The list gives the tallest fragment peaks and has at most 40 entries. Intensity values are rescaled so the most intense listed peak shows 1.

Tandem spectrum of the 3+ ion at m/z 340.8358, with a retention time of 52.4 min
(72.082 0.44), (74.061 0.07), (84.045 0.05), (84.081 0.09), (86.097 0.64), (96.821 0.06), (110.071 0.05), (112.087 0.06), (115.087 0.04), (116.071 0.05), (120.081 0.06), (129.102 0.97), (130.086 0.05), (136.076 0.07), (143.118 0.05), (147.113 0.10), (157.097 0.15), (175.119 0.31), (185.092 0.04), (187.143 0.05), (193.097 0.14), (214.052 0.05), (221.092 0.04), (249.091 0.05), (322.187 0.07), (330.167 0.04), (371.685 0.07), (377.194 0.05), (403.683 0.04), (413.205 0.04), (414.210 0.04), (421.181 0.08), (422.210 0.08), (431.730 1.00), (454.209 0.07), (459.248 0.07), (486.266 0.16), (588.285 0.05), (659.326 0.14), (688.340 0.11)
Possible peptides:
  LTM(+15.99)AEHFR, probability 0.99
Error: -0.3 ppm | Backbone bonds with an ion: 7 of 7 | Neutral mass: 1019.486 Da
Assigned peaks: 74.061 immonium T, 84.045 immonium E-H2O, 86.097 immonium L/I, 110.071 immonium H, 112.087 immonium R-NH3, 120.081 immonium F, 175.119 y1, 187.143 a2, 322.187 y2, 330.167 y5^2, 371.685 y6-CH4SO^2, 403.683 y6^2, 422.210 y7-CH4SO^2, 454.209 y7^2, 459.248 y3, 588.285 y4, 659.326 y5

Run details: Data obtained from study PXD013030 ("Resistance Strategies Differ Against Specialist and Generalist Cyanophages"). Sample details: organism: Synechococcus; treatment: uninfected. Protease for the digest: trypsin. Acquisition details: instrument Q Exactive, fragmentation HCD.